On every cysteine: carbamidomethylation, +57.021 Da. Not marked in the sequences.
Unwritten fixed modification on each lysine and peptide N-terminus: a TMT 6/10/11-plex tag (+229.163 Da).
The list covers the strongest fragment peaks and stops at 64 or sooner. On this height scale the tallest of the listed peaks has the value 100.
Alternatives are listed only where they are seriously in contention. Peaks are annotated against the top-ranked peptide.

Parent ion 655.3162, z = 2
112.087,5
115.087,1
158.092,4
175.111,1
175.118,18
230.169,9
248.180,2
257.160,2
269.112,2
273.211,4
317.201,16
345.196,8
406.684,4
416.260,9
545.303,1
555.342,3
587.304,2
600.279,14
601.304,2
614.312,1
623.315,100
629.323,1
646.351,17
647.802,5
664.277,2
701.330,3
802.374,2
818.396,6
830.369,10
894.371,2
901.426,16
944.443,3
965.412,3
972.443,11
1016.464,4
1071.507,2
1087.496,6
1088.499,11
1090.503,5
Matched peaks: 175.118 (y1 +R) | 416.260 (y4 +AAV) | 545.303 (y5 +E) | 646.351 (y6 +T) | 818.396 (y8 +GD) | 345.196 (b1 +D) | 664.277 (b4 +M[Oxidation]GD) | 894.371 (b6 +TE) | 965.412 (b7 +A) | 158.092 (y1-17) | 257.160 (y2-17) | 629.323 (y6-17) | 600.279 (b4-64) | 701.330 (b5-64) | 830.369 (b6-64) | 972.443 (b8-64) | 1071.507 (b9-64) | 317.201 (a1) | 623.315 (p-64^2) | 112.087 (imm R-17) | 230.169 (cleaved tag)
Likeliest peptide: DM[Oxidation]GDTEAAVR - 99%
Mass error: -0.3 ppm
Explained intensity: 77%
Backbone bonds with an ion: 7 of 9
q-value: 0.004
Protein: Tetratricopeptide repeat protein 29 (p44, A9ZPM1)
Position in protein: 314-323
Species: Chlamydomonas reinhardtii
Neutral mass: 1308.618 Da

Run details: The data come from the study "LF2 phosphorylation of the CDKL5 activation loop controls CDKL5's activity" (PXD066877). The origin of the sample is Chlamydomonas reinhardtii. Digestion enzyme: trypsin. Fragmentation technique: HCD.